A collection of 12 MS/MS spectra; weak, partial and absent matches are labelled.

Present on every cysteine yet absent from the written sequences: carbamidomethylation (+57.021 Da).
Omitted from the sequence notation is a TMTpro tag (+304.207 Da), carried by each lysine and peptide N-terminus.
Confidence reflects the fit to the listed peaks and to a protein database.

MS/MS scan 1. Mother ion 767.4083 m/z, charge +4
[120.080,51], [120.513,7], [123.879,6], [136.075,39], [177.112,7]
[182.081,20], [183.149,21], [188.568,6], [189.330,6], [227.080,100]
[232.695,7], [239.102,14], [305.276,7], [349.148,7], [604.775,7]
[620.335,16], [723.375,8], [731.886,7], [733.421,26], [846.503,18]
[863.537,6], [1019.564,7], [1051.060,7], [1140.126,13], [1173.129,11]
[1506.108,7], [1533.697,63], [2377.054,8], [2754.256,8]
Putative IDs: {"WELLQQM(ox)NVGTRPINLEPIFQGY": "85%"}
Modified residues: oxidation on M7
Share of listed intensity explained: 39%
Bond coverage: 6 of 22
Organism: Homo sapiens
Specificity: one end was not made by the enzyme
Order not shown by the fragments: W1-E2, Q5-N15, L16-Q21
Explained peaks: [(182.081, "y1"), (239.102, "y2"), (620.335, "b2"), (733.421, "b3"), (846.503, "b4"), (1051.060, "b15^2"), (349.148, "y3-H2O"), (120.080, "immonium F"), (136.075, "immonium Y")]

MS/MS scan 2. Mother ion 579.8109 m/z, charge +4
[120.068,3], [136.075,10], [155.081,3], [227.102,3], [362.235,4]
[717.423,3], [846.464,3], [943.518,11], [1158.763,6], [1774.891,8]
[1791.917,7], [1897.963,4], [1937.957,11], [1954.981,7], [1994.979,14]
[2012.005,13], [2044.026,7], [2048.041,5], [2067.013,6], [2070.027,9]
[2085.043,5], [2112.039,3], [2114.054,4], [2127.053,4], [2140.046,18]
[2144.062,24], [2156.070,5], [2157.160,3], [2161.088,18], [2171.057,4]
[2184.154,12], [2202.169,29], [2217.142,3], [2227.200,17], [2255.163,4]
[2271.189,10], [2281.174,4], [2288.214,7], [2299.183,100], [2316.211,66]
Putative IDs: unassigned

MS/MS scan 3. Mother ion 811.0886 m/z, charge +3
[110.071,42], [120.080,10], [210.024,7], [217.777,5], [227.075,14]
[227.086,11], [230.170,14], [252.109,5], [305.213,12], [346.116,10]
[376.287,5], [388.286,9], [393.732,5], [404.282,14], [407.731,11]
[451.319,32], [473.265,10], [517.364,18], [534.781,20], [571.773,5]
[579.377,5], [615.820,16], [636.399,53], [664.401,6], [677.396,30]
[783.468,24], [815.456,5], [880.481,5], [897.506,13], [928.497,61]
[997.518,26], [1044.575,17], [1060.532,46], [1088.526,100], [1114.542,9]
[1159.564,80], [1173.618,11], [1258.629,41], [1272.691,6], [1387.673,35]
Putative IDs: {"VLCHNCAVEFNFGQK": "99%"}
Modified residues: only the fixed ones
Share of listed intensity explained: 81%
Bond coverage: 14 of 14
Organism: Rattus norvegicus
Specificity: one end was not made by the enzyme
Order not shown by the fragments: none
Explained peaks: [(451.319, "y1"), (579.377, "y2"), (636.399, "y3"), (783.468, "y4"), (897.506, "y5"), (1044.575, "y6"), (1173.618, "y7"), (1272.691, "y8"), (404.282, "b1"), (517.364, "b2"), (677.396, "b3"), (407.731, "b4^2"), (928.497, "b5"), (1088.526, "b6"), (1159.564, "b7"), (1258.629, "b8"), (1387.673, "b9"), (880.481, "y5-NH3"), (571.773, "b7-NH3^2"), (376.287, "a1"), (1060.532, "a6"), (252.109, "internal-HN"), (346.116, "internal-NCA"), (110.071, "immonium H"), (120.080, "immonium F"), (305.213, "intact tag")]

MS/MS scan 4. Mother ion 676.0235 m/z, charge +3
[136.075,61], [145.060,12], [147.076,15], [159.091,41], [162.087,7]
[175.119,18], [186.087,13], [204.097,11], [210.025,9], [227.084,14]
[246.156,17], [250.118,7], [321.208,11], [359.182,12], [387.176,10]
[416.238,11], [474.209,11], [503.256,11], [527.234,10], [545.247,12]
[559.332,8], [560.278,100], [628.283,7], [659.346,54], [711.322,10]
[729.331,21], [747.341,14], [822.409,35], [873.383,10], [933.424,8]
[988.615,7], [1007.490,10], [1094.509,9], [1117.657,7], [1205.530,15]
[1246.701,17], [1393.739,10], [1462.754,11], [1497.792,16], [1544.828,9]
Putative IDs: {"NHKEEM(ox)SQLTGQ": "80%"}
Explained peaks: [(147.076, "y1"), (204.097, "y2"), (988.615, "b3"), (1117.657, "b4"), (559.332, "b4^2"), (1246.701, "b5"), (1393.739, "b6"), (186.087, "y2-H2O"), (1462.754, "b7-H2O"), (1544.828, "b8-CH4SO")]

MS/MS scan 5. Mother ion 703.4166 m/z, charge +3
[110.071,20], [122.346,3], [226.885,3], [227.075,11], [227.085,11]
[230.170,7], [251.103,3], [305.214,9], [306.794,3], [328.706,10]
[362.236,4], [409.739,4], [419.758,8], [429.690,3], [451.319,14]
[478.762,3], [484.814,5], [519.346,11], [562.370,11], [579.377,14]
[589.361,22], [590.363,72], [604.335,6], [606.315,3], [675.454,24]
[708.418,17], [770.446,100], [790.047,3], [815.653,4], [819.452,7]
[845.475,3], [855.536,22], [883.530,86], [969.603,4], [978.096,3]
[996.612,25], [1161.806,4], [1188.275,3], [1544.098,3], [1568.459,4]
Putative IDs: {"TLHNLLLYQEGAK": "99%"}
Modified residues: only the fixed ones
Share of listed intensity explained: 59%
Bond coverage: 8 of 12
Organism: Rattus norvegicus
Specificity: one end was not made by the enzyme
Order not shown by the fragments: T1-L2, L7-Q9, G11-A12
Explained peaks: [(451.319, "y1"), (579.377, "y3"), (708.418, "y4"), (519.346, "b2"), (328.706, "b3^2"), (770.446, "b4"), (883.530, "b5"), (996.612, "b6"), (819.452, "y5-NH3"), (409.739, "y5-H2O^2"), (855.536, "a5"), (110.071, "immonium H"), (305.214, "intact tag")]

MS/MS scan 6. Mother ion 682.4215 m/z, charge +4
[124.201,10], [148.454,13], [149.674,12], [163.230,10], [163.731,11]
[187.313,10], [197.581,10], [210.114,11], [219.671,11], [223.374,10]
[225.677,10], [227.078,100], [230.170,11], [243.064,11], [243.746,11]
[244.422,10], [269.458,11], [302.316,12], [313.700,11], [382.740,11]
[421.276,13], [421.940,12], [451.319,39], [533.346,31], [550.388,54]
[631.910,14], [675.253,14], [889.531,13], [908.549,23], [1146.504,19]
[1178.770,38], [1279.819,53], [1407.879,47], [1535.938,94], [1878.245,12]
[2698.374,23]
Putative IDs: {"KITNLTQQLEQASIVK": "99%"}
Modified residues: only the fixed ones
Share of listed intensity explained: 46%
Bond coverage: 8 of 15
Organism: Rattus norvegicus
Specificity: one end was not made by the enzyme
Order not shown by the fragments: K1-N4, L9-E10, Q11-I14
Explained peaks: [(451.319, "y1"), (550.388, "y2"), (533.346, "b4^2"), (1178.770, "b5"), (1279.819, "b6"), (1407.879, "b7"), (1535.938, "b8"), (889.531, "b10^2")]

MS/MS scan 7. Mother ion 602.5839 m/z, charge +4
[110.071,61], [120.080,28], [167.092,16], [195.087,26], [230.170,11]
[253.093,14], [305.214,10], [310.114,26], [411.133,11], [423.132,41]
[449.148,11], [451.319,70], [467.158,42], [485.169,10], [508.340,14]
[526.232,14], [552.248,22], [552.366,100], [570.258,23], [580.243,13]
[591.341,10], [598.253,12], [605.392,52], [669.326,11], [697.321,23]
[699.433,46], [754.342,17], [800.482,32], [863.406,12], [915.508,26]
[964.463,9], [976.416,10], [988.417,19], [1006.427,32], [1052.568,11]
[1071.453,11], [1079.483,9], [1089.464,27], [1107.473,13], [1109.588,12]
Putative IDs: {"TGQNSGDVNVEINVAPGK": "85%"}
Modified residues: only the fixed ones
Share of listed intensity explained: 17%
Bond coverage: 5 of 17
Organism: Homo sapiens
Specificity: one end was not made by the enzyme
Order not shown by the fragments: T1-Q3, N4-D7, V8-A15
Explained peaks: [(451.319, "y1"), (508.340, "y2"), (605.392, "y3"), (591.341, "b3"), (964.463, "b7"), (305.214, "intact tag")]

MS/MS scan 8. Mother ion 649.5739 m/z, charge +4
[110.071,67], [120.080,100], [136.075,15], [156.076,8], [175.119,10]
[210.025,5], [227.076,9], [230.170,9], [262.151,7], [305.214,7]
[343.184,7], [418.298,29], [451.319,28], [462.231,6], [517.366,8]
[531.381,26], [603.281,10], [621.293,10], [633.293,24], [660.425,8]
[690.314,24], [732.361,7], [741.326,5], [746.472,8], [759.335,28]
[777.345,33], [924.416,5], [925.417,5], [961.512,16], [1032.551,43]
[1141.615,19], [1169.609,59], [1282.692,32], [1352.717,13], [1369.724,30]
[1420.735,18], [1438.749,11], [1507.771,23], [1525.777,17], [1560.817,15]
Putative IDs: {"LLEGEDAHLSSSQFSS(-h2o)GSQSSR": "50%", "LLEGEDAHLSSSQFSSGSQS(-h2o)SR": "15%", "LLEGEDAHLSSSQFSSGS(-h2o)QSSR": "15%"}
Too few site-determining ions to place the modification firmly.
Organism: Homo sapiens
Explained peaks (top candidate): [(175.119, "y1"), (262.151, "y2"), (621.293, "y6"), (690.314, "y7"), (777.345, "y8"), (924.416, "y9"), (418.298, "b1"), (531.381, "b2"), (660.425, "b3"), (961.512, "b6"), (1032.551, "b7"), (1169.609, "b8"), (1282.692, "b9"), (1369.724, "b10"), (603.281, "y6-H2O"), (759.335, "y8-H2O"), (1438.749, "b11-H2O"), (1525.777, "b12-H2O"), (1141.615, "a8"), (110.071, "immonium H"), (120.080, "immonium F"), (305.214, "intact tag"), (925.417, "y9 13C")]

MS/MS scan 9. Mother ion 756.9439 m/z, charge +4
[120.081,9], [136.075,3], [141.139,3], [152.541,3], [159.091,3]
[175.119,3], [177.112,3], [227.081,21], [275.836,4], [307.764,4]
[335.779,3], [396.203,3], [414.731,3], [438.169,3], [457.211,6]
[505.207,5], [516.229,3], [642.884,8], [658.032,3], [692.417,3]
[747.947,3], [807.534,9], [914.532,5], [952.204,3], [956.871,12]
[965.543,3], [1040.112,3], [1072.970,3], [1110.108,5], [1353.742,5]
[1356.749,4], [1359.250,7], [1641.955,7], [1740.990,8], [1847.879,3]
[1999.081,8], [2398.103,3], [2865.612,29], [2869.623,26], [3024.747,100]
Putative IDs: {"VGTRPINLEPIFQGYIDSLKR": "90%"}
Modified residues: only the fixed ones
Share of listed intensity explained: 44%
Bond coverage: 5 of 20
Organism: Homo sapiens
Specificity: one end was not made by the enzyme
Order not shown by the fragments: V1-E9, P10-I11, Q13-D17, S18-K20
Explained peaks: [(175.119, "y1"), (807.534, "y4"), (1740.990, "y12"), (642.884, "b9^2"), (747.947, "b11^2"), (1641.955, "b12"), (3024.747, "prec"), (120.081, "immonium F"), (136.075, "immonium Y")]

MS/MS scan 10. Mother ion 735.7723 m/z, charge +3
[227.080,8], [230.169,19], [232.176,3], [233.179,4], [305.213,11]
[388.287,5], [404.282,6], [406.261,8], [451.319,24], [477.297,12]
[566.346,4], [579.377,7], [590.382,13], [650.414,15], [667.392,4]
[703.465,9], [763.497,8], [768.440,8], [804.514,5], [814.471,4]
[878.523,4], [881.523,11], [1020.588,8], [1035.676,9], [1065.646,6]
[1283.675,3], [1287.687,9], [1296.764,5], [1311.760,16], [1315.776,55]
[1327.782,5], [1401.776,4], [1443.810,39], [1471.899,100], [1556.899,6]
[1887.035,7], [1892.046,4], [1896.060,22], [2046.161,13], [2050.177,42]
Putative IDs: {"VKAQYEDIAQK": "90%"}
Modified residues: only the fixed ones
Share of listed intensity explained: 17%
Bond coverage: 7 of 10
Organism: Homo sapiens
Specificity: one end was not made by the enzyme
Order not shown by the fragments: K2-Q4, Y5-E6
Explained peaks: [(451.319, "y1"), (579.377, "y2"), (650.414, "y3"), (763.497, "y4"), (878.523, "y5"), (404.282, "b1"), (1035.676, "b4"), (1327.782, "b6"), (305.213, "intact tag")]

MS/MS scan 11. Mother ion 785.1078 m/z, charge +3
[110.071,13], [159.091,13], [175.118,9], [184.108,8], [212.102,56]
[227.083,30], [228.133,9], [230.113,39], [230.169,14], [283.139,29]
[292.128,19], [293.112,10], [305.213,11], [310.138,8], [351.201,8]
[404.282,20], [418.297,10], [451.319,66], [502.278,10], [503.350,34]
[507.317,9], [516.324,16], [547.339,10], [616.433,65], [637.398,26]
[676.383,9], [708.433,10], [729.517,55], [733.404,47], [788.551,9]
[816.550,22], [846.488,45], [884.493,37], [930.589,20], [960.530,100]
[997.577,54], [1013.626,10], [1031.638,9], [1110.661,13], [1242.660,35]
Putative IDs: {"VVLLSNTQTQYSIEIQNV": "85%"}
Modified residues: only the fixed ones
Share of listed intensity explained: 25%
Bond coverage: 7 of 17
Organism: Rattus norvegicus
Specificity: one end was not made by the enzyme
Order not shown by the fragments: Q8-V18
Explained peaks: [(404.282, "b1"), (503.350, "b2"), (616.433, "b3"), (729.517, "b4"), (816.550, "b5"), (930.589, "b6"), (1031.638, "b7"), (1013.626, "b7-H2O"), (788.551, "a5"), (305.213, "intact tag")]

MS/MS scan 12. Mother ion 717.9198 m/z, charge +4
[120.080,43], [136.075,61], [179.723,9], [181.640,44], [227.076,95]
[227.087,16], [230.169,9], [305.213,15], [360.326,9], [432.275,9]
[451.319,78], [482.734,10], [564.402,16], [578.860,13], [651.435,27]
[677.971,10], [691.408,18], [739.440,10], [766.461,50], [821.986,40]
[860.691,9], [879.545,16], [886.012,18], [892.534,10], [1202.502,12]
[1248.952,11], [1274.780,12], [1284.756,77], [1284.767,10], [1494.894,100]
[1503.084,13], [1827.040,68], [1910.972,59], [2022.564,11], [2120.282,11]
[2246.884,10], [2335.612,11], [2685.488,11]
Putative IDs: {"VGTRPINLEPIFQGYIDSLK": "90%"}
Modified residues: only the fixed ones
Share of listed intensity explained: 55%
Bond coverage: 9 of 19
Organism: Homo sapiens
Specificity: one end was not made by the enzyme
Order not shown by the fragments: V1-E9, F12-G14
Explained peaks: [(451.319, "y1"), (564.402, "y2"), (651.435, "y3"), (766.461, "y4"), (879.545, "y5"), (1284.756, "b9"), (691.408, "b10^2"), (1494.894, "b11"), (1827.040, "b14"), (739.440, "b11-NH3^2"), (120.080, "immonium F"), (136.075, "immonium Y"), (305.213, "intact tag")]

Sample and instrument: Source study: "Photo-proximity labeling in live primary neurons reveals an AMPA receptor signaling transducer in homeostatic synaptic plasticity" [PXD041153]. The analysed material came from Rattus norvegicus. Proteins were digested with trypsin. Acquisition instrument: Orbitrap Exploris 480. Fragments with a clear isotope pattern were recalculated as singly charged ions.